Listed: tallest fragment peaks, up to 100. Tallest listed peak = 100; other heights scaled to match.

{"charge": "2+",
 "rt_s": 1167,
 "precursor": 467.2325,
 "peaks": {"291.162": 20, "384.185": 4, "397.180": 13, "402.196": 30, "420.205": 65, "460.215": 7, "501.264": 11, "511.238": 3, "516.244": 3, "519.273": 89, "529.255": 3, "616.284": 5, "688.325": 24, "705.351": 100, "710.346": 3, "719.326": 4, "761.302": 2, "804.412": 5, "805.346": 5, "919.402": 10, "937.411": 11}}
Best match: EVWVESGK, 99%
Mods: none | Chemical formula: C42H64N10O14 | Calculated mass: 932.4603 Da | Error: -10.6 ppm | Share of listed intensity explained: 86% | Protein match: Laccase BP76 (A0A0S3AND7) | Residues: 274-281 | Stretches of unproven order: S6-K8
Matched peaks:
705.351 y6
519.273 y5
420.205 y4
402.196 y4-H2O
688.325 y6-NH3
291.162 y3
397.180 b3-H2O
501.264 y5-H2O
804.412 y7

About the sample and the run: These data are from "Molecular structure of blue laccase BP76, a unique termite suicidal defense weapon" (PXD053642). Sample source (organism): Neocapritermes taracua. Recorded for this sample: material: purified blue laccase BP76 protein; extract: LysC and trypsin digest. The digestion used trypsin. Tandem mass spectra were obtained on timsTOF SCP.